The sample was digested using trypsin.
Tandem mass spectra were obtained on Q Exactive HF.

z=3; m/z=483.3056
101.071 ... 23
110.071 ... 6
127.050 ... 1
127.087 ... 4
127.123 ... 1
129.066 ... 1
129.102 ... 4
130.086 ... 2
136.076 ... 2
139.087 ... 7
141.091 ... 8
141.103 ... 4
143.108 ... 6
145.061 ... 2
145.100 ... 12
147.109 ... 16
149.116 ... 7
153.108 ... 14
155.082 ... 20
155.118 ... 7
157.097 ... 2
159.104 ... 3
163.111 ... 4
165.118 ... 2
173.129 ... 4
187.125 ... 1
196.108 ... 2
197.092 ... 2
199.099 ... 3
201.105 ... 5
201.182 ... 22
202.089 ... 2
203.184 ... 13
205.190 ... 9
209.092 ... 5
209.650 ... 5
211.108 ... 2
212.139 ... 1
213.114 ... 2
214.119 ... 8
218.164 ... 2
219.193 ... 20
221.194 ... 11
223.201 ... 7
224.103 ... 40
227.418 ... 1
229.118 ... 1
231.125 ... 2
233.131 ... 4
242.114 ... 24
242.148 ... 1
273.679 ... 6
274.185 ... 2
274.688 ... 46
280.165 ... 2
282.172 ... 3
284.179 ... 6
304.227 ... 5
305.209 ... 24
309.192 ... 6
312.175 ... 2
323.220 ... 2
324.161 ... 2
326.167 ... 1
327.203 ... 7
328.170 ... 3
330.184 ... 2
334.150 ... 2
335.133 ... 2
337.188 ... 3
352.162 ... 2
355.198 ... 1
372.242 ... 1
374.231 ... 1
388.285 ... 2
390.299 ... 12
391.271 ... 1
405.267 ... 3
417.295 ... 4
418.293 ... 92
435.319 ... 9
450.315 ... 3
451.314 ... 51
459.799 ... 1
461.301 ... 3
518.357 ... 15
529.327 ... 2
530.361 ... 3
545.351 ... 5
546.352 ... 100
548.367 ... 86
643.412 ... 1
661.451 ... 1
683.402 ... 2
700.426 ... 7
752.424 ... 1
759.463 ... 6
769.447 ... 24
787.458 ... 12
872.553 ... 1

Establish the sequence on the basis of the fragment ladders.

Precursor record: m/z 483.3056 | charge 3+ | neutral mass 1446.895 Da.

From the C-terminus, the y series, with water plus one proton (19.018) as its origin:
y1 451.314: +432.296 = K(+304.21)
y2 548.367: +97.053 = P
y3 661.451: +113.084 = L/I
The whole peptide (MH+) lies 786.45 above the last y ion, matching a gap (residues unknown)

The b series goes from the N-terminus, and its starting value is a proton (1.007):
b1 418.293: +417.286 = L/I with the terminal +304.21
b2 546.352: +128.059 = Q
b4 700.426: +154.074 = a gap (could be G + P, in either order)
b5 787.458: +87.032 = S
From the end of the b ladder to the whole peptide (MH+, less water): 642.43 = a gap (residues unknown)

What the steps support is (itraq8)-LQ(154.074 Da)SLPK(itraq8); they leave the rest open. L = Leu or Ile.

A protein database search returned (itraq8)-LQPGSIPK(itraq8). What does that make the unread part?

The gap of 154.074 is PG, calculated 154.074.
Its calculated mass is 1446.902 Da, and the precursor gives 1446.895.

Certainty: 0.99
Annotated peaks: [(101.071, "imm Q"), (127.050, "internal-GS-H2O"), (127.087, "internal-PG-CO"), (145.061, "internal-GS"), (155.082, "internal-PG"), (224.103, "internal-PGS-H2O"), (242.114, "internal-PGS"), (274.688, "y2²⁺"), (305.209, "intact tag"), (355.198, "internal-PGSI"), (390.299, "a1"), (418.293, "b1"), (451.314, "y1"), (518.357, "a2"), (529.327, "b2-NH3"), (530.361, "y2-H2O"), (546.352, "b2"), (548.367, "y2"), (661.451, "y3"), (683.402, "b4-NH3"), (700.426, "b4"), (759.463, "a5"), (769.447, "b5-H2O"), (787.458, "b5")]